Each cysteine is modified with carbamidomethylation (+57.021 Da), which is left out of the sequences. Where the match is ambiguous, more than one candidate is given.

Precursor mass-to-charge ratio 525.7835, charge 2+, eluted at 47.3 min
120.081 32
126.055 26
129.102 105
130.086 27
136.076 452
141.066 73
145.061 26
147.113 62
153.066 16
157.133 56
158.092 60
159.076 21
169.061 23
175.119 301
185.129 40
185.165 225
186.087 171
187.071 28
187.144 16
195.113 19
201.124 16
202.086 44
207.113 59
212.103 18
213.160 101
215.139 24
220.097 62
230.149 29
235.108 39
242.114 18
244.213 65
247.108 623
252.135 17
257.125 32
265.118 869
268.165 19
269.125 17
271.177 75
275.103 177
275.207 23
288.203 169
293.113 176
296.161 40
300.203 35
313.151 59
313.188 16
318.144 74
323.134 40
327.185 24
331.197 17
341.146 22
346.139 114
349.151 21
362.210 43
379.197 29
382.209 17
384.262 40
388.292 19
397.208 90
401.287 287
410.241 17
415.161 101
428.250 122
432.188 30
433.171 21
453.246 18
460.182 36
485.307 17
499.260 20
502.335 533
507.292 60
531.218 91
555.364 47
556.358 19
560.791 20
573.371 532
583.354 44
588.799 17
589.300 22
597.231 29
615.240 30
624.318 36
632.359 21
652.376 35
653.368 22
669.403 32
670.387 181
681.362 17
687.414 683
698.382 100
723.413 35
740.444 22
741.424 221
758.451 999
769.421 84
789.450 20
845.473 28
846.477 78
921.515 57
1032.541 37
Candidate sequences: {"EYANATLLR": "very high"}
Mods: none; Calculated monoisotopic mass: 1049.5506 Da; Precursor error: +1.8 ppm; Bonds covered: 8 of 8; Species: Entamoeba histolytica; Stretches of unproven order: none
What each peak is:
175.119  y1
288.203  y2
401.287  y3
502.335  y4
573.371  y5
687.414  y6
758.451  y7
921.515  y8
293.113  b2
158.092  y1-17
271.177  y2-17
384.262  y3-17
485.307  y4-17
555.364  y5-18
669.403  y6-18
670.387  y6-17
740.444  y7-18
741.424  y7-17
275.103  b2-18
346.139  b3-18
460.182  b4-18
531.218  b5-18
265.118  a2
186.087  internal-AN
187.144  internal-TL-28
207.113  internal-YA-28
215.139  internal-TL
235.108  internal-YA
257.125  internal-ANA
349.151  internal-YAN
136.076  Imm-Y

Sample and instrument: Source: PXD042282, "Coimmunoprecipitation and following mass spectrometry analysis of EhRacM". organism=Entamoeba histolytica HM-1:IMSS. The study asks which proteins bind the Rho small GTPase EhRacM, a negative regulator of macropinocytosis in Entamoeba histolytica. HA-tagged EhRacM and an empty HA vector (mock) were expressed in trophozoites, crosslinked, and immunoprecipitated with anti-HA. Three independent co-IP pairs were analysed by shotgun proteomics. Experimental condition: strain: HM-1:IMSS; material: trophozoites; genotype: empty vector (pEhEx-HA mock); treatment: DSP crosslinking; medium: BIS medium; extract: anti-HA co-immunoprecipitation eluate. Protease used: trypsin. Mass spectrometer: Orbitrap Fusion Lumos.